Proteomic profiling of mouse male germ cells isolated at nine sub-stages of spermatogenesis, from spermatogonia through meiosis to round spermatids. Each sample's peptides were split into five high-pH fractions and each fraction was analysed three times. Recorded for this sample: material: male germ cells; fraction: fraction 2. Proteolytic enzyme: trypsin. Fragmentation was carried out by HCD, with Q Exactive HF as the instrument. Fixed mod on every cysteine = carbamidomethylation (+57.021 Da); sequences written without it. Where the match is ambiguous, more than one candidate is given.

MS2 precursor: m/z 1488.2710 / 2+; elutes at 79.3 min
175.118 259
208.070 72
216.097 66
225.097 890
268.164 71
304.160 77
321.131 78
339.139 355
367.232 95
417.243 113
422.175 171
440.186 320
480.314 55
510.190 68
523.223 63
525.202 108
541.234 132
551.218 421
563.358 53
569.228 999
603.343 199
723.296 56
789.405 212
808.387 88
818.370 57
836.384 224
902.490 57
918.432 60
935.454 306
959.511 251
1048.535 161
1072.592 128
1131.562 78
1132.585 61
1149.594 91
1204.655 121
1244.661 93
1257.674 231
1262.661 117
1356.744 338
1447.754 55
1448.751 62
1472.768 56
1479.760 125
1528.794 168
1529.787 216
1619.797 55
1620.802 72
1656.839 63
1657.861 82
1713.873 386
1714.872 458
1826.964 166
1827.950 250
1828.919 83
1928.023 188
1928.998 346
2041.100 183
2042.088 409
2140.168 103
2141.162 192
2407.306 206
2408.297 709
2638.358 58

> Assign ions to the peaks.
* 175.118 = y1
* 304.160 = y2
* 417.243 = y3
* 603.343 = y5
* 789.405 = y7
* 902.490 = y8
* 959.511 = y9
* 1072.592 = y10
* 1257.674 = y12
* 1356.744 = y13
* 1528.794 = y15
* 1656.839 = y16
* 1713.873 = y17
* 1826.964 = y18
* 2041.100 = y20
* 2140.168 = y21
* 2407.306 = y24
* 225.097 = b2
* 339.139 = b3
* 440.186 = b4
* 569.228 = b5
* 723.296 = b7
* 836.384 = b8
* 935.454 = b9
* 1048.535 = b10
* 1149.594 = b11
* 1262.661 = b12
* 1447.754 = b14
* 1619.797 = b16
* 321.131 = b3-H2O
* 422.175 = b4-H2O
* 551.218 = b5-H2O
* 818.370 = b8-H2O
* 918.432 = b9-NH3
* 1131.562 = b11-H2O
* 1244.661 = b12-H2O
* 541.234 = a5
* 808.387 = a8
* 1479.760 = prec-NH3++
* 216.097 = internal NT
* 268.164 = internal PGL
* 367.232 = internal PGLV
* 480.314 = internal PGLVL
* 1448.751 = b14 isotope
* 1529.787 = y15 isotope
* 1620.802 = b16 isotope
* 1714.872 = y17 isotope
* 2042.088 = y20 isotope
* 2141.162 = y21 isotope

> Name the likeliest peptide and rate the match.
SHNTEPGLVLTLGQGDVGQLGLGESVLER
Certainty: 0.99
Competing matches: none found

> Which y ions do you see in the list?
y1, y2, y3, y5, y7, y8, y9, y10, y12, y13, y15, y16, y17, y18, y20, y21 and y24.

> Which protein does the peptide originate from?
Regulator of chromosome condensation (Rcc1, Q8VE37), residues 29 to 57.

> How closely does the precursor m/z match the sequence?
The theoretical m/z is 1488.2753, which gives an error of -2.9 ppm.